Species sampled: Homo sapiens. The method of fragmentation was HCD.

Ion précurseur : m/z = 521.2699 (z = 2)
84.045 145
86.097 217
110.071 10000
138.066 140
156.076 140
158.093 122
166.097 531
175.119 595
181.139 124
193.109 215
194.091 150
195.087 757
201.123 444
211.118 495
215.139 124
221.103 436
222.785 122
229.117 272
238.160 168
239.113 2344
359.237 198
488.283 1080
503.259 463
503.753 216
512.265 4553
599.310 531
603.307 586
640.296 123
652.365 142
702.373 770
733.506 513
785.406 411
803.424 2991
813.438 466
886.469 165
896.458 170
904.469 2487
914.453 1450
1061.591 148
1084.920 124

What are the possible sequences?
1) HTTVDELAR (high, 99%)

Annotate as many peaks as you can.
| m/z | ion |
|---|---|
| 175.119 | y1 |
| 359.237 | y3 |
| 488.283 | y4 |
| 603.307 | y5 |
| 702.373 | y6 |
| 803.424 | y7 |
| 904.469 | y8 |
| 239.113 | b2 |
| 158.093 | y1-NH3 |
| 785.406 | y7-H2O |
| 886.469 | y8-H2O |
| 221.103 | b2-H2O |
| 211.118 | a2 |
| 512.265 | prec-H2O²⁺ |
| 201.123 | internal-TV |
| 84.045 | imm(E-H2O) |
| 86.097 | imm(L/I) |
| 110.071 | imm(H) |

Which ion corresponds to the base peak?
The m/z 110.071 peak is imm(H), meaning the immonium ion of histidine.

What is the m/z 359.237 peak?
That peak, m/z 359.237, is y3: the last 3 residues (LAR), charge 1+.